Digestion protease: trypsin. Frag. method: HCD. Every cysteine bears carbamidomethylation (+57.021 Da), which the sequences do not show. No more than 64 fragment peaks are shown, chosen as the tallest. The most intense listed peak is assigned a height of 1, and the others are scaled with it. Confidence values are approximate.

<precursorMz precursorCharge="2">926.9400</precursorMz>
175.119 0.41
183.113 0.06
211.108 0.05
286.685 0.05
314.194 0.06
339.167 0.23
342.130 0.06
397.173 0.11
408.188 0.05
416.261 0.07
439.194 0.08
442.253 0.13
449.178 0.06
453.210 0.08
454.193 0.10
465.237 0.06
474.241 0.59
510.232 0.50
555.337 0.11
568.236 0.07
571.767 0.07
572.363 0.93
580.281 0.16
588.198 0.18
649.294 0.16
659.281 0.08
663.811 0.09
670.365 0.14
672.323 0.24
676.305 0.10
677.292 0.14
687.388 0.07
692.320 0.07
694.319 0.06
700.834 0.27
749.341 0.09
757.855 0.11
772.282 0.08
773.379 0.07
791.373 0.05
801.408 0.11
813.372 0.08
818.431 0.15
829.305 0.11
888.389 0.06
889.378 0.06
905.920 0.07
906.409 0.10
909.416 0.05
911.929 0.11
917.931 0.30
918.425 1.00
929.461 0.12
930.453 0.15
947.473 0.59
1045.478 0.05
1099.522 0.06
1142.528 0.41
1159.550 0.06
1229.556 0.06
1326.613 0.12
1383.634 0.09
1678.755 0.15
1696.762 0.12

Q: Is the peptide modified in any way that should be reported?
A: The answer is yes: cyclisation to pyroglutamate on the N-terminus.

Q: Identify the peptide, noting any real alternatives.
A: (-17.03)-QVQNGPSPDEMDIQRR
Chance of being right: 99%

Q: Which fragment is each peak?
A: 175.119: y1 | 572.363: y4 | 687.388: y5 | 818.431: y6 | 947.473: y7 | 1159.550: y9 | 580.281: y9++ | 672.323: y11++ | 700.834: y12++ | 757.855: y13++ | 211.108: b2 | 339.167: b3 | 453.210: b4 | 510.232: b5 | 694.319: b7 | 791.373: b8 | 1678.755: b15 | 314.194: y2-NH3 | 442.253: y3-NH3 | 555.337: y4-NH3 | 670.365: y5-NH3 | 801.408: y6-NH3 | 929.461: y7-H2O | 930.453: y7-NH3 | 1045.478: y8-NH3 | 1142.528: y9-NH3 | 571.767: y9-NH3++ | 1229.556: y10-NH3 | 1326.613: y11-NH3 | 663.811: y11-NH3++ | 1383.634: y12-NH3 | 692.320: y12-NH3++ | 749.341: y13-NH3++ | 813.372: y14-NH3++ | 676.305: b7-H2O | 677.292: b7-NH3 | 888.389: b9-H2O | 889.378: b9-NH3 | 183.113: a2 | 917.931: p-H2O++ | 918.425: p-NH3++ | 342.130: internal-PDE | 397.173: internal-PSPD | 588.198: internal-PDEMD

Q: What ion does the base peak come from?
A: m/z 918.425 is identified as p-NH3++, representing the whole peptide after loss of ammonia.

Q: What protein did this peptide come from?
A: Ena/VASP-like protein (EVL, Q9UI08), residues 124 to 139.

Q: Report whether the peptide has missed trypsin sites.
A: Cleavage did not occur after R15; the total is 1.

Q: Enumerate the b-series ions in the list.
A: b2, b3, b4, b5, b7, b8 and b15.